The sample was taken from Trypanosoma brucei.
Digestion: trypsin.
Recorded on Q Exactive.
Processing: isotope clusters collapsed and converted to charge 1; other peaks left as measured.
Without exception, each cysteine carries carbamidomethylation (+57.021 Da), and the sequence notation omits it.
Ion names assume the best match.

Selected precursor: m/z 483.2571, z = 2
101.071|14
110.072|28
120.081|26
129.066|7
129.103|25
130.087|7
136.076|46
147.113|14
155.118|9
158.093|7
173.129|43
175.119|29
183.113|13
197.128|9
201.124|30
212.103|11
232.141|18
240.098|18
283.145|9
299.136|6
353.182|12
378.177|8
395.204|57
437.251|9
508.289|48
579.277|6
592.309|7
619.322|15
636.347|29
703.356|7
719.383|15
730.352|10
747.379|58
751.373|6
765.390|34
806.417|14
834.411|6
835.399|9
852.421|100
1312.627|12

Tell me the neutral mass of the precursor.
Taking the proton mass 1.00728 off the m/z and then multiplying by 2 gives 964.500 Da.

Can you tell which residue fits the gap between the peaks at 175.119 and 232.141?
The separation is 57.022, consistent with glycine (G) at residue mass 57.021.

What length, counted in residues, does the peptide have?
8 residues.

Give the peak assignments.
y1	175.119
y2	232.141
y3	395.204
y4	508.289
y5	636.347
y6	765.390
y7	852.421
b2	201.124
y1-NH3	158.093
y3-NH3	378.177
y5-NH3	619.322
y6-H2O	747.379
y7-H2O	834.411
y7-NH3	835.399
b2-H2O	183.113
a2	173.129
immonium Q	101.071
immonium Y	136.076

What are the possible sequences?
LST[Formyl]QLYGR
Certainty: 0.90

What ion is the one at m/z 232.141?
m/z 232.141 is labelled y2, which refers to the last 2 residues (GR), charge 1+.

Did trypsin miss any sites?
Missed sites: 0.

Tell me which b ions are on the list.
b2.

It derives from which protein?
Sodium stibogluconate resistance protein (Tb07.27E10.660, Q57ZF5), residues 460 to 467.